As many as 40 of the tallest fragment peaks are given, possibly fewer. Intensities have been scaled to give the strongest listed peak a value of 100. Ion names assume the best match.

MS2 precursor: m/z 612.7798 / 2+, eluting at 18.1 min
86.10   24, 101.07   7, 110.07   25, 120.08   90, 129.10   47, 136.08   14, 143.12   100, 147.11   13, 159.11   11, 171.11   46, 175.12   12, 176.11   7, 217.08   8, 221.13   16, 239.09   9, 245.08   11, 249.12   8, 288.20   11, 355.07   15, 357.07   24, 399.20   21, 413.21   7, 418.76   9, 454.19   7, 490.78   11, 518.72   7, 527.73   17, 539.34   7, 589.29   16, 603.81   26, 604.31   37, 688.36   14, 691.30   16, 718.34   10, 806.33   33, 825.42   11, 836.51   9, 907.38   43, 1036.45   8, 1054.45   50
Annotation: {"147.11": "y1 +K", "399.20": "y3 +HD", "691.30": "y5 +YE", "806.33": "y6 +D", "907.38": "y7 +T", "454.19": "y7 2+", "1054.45": "y8 +F", "527.73": "y8 2+", "171.11": "b2 +AV", "129.10": "y1-H2O", "1036.45": "y8-H2O", "518.72": "y8-H2O 2+", "143.12": "a2", "217.08": "int. TD", "221.13": "int. FT-CO", "249.12": "int. FT", "110.07": "imm(H)", "120.08": "imm(F)", "136.08": "imm(Y)"}
Call: AVFTDYEHDK (prob. 0.99)
Molecular formula: C55H77N13O19
Calculated monoisotopic mass: 1223.5459 Da
Bond coverage: 6 of 9
Protein's organism: Homo sapiens
Order not shown by the fragments: A1-V2, Y6-E7, H8-D9

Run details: The origin of the sample is Homo sapiens. These are HCD spectra.